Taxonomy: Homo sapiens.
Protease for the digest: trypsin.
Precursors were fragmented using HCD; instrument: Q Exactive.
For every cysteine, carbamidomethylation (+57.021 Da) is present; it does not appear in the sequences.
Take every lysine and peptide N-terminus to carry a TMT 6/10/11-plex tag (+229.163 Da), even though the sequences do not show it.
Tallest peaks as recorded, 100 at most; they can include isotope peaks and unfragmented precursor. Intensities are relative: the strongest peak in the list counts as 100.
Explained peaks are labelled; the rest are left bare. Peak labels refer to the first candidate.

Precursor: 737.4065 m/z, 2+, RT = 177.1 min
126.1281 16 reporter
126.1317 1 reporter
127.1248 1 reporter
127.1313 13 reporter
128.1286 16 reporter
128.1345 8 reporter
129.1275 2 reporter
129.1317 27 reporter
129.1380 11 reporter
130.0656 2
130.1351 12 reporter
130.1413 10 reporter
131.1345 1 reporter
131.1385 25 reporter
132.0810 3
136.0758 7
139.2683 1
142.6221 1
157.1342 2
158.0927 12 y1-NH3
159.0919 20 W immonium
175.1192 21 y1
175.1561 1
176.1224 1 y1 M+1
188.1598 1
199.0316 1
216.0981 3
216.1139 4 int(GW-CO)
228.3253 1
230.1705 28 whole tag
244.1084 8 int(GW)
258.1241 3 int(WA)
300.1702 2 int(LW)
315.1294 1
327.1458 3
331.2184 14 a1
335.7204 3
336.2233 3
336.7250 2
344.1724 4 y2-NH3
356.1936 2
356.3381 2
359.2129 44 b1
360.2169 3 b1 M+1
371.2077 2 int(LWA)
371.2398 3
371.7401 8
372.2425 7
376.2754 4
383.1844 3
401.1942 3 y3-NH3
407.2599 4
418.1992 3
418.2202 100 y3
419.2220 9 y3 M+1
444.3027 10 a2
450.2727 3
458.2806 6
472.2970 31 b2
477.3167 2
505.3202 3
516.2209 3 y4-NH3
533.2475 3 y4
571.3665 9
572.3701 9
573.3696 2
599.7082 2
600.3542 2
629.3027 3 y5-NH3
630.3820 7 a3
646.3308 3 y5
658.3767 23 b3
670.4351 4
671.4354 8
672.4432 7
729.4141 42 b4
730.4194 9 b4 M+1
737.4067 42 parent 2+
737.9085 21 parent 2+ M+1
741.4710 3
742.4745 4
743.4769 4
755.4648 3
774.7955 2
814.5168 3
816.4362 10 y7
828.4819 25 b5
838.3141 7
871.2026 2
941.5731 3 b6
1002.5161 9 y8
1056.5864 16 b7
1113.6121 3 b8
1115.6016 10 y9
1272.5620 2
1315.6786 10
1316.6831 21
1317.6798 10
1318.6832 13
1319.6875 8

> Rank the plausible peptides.
ELWAVLN[+0.9840]GWR, probability 99%

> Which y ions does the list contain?
y1, y3, y4, y5, y7, y8 and y9.